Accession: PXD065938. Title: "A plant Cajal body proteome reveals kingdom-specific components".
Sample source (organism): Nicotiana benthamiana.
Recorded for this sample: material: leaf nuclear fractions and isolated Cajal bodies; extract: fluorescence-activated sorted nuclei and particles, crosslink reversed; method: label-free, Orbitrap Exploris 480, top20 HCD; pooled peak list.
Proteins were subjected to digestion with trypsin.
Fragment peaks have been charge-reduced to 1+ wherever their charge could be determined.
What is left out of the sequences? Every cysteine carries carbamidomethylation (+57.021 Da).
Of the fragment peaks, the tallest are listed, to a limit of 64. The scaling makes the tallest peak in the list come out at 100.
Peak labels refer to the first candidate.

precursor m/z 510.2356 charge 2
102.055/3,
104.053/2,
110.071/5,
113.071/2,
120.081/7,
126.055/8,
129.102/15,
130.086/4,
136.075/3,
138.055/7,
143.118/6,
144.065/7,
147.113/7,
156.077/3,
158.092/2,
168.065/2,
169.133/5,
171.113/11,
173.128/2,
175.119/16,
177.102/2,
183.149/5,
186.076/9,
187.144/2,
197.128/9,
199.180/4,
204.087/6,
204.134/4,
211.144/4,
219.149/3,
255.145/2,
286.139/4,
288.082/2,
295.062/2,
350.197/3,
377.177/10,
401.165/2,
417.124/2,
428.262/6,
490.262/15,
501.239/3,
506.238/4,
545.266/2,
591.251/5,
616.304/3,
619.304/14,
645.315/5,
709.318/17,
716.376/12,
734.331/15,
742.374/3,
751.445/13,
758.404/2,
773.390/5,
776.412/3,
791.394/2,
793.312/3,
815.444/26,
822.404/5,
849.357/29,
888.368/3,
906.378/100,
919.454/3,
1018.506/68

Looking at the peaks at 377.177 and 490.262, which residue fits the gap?
The separation is 113.085, consistent with leucine or isoleucine (L/I) at residue mass 113.084.

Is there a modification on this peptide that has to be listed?
No reportable modification.

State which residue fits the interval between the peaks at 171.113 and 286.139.
A residue mass of 115.027, that of aspartate (D), matches the observed gap of 115.026.

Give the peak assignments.
y1 (175.119), y3 (377.177), y4 (490.262), y5 (619.304), y6 (734.331), y7 (849.357), y8 (906.378), b2 (171.113), b3 (286.139), b4 (401.165), y1-NH3 (158.092), y8-H2O (888.368), a2 (143.118), int GDD (288.082), int GDDE (417.124), Imm-E (102.055)

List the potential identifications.
IGDDEISDR - firm, 99%